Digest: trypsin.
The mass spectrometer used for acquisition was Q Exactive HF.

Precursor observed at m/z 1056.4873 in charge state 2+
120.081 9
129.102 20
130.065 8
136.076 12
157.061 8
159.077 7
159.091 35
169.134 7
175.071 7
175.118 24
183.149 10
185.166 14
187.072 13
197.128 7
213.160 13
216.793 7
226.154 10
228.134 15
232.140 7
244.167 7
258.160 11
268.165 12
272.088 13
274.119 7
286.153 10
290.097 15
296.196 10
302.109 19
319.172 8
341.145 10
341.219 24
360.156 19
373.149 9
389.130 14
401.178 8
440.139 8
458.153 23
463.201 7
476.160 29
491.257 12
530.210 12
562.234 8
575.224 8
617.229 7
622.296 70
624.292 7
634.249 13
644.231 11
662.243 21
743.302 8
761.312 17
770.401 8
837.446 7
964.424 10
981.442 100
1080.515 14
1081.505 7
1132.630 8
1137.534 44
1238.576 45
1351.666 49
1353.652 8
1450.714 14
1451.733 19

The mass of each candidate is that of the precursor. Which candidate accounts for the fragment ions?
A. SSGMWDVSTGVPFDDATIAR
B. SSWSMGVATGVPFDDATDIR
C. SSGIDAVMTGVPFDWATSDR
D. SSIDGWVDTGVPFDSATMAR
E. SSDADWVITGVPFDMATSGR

It's E: SSDADWVITGVPFDMATSGR. The number of matched b and y ions is 2 for A, 3 for B, 2 for C, 2 for D and 16 for E.

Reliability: 99%
Peaks accounted for: F immonium = 120.081; b2-H2O = 157.061; internal TG = 159.077; W immonium = 159.091; internal VP-CO = 169.134; b2 = 175.071; y1 = 175.118; internal VI-CO = 185.166; internal DA = 187.072; internal VP = 197.128; internal VI = 213.160; y2 = 232.140; internal WV-CO = 258.160; b3-H2O = 272.088; internal WV = 286.153; b3 = 290.097; y3 = 319.172; internal PFD = 360.156; internal ADW = 373.149; internal SDAD = 389.130; internal DWV = 401.178; b5-H2O = 458.153; b5 = 476.160; y5 = 491.257; internal PFDMA = 562.234; y6 = 622.296; a6 = 634.249; b6-H2O = 644.231; b6 = 662.243; b7-H2O = 743.302; b7 = 761.312; y9-NH3 = 964.424; y9 = 981.442; y10 = 1080.515; y11 = 1137.534; y12 = 1238.576; y13 = 1351.666; y14 = 1450.714